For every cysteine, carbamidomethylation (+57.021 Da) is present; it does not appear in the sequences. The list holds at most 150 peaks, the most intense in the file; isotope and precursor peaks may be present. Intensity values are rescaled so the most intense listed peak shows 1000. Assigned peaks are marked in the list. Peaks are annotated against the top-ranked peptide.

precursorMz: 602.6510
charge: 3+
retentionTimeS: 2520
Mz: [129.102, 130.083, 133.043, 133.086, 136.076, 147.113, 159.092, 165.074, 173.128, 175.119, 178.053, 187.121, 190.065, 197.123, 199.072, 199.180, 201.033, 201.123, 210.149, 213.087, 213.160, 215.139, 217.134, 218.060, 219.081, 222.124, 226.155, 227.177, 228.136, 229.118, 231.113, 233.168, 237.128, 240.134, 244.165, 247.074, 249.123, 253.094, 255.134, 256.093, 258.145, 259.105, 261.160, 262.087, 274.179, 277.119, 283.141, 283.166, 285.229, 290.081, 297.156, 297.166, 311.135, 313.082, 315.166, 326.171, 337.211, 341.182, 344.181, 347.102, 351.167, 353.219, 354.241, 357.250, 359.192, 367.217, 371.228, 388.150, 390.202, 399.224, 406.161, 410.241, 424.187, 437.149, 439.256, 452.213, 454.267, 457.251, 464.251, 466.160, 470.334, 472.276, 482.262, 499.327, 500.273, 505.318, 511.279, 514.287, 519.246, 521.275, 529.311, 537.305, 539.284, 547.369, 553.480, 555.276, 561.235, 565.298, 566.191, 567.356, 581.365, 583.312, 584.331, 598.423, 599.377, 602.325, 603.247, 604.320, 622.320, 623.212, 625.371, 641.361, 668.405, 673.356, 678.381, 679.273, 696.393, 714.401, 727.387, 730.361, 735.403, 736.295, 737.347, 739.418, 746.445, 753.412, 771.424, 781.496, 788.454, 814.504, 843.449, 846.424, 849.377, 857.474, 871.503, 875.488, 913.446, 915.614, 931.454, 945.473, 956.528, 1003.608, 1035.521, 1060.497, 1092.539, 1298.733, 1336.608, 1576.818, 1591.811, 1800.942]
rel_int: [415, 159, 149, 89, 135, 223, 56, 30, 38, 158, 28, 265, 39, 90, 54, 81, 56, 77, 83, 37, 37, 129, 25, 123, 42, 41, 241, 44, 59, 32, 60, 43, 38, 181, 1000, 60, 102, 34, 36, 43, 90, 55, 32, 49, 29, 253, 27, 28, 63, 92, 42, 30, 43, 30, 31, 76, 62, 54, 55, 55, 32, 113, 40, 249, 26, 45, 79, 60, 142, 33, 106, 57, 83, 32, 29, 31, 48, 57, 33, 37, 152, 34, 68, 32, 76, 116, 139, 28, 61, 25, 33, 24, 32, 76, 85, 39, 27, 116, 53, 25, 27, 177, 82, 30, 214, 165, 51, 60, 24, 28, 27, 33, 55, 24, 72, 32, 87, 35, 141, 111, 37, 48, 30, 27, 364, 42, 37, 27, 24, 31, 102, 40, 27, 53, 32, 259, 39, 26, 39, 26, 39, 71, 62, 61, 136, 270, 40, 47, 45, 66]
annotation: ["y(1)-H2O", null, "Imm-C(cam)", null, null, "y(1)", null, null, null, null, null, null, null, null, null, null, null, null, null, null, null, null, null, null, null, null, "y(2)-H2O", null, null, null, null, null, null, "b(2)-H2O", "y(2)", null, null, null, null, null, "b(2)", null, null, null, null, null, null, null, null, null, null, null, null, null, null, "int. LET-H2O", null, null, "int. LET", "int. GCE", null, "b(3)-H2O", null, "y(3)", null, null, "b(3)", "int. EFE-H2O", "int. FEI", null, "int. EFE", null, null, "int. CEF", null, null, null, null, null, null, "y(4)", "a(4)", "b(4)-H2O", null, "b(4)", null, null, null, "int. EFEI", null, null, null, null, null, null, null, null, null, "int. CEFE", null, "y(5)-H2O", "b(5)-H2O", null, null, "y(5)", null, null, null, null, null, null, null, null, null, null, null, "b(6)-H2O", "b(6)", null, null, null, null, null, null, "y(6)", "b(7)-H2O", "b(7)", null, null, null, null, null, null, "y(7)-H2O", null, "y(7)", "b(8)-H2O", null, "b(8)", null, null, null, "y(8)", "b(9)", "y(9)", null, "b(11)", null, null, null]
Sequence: EKLETLGCEFEILPK (0.99)
Formula: C81H132N18O26S; Bonds covered: 12 of 14; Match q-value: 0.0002; Precursor neutral mass: 1804.931 Da; Order not fixed by the main ion series: E1-K2, T5-L6

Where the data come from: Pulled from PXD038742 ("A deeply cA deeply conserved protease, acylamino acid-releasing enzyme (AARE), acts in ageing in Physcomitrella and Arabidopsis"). Experimental condition: organism: Physcomitrella patens. Protein cleavage by trypsin. Spectra from Q Exactive.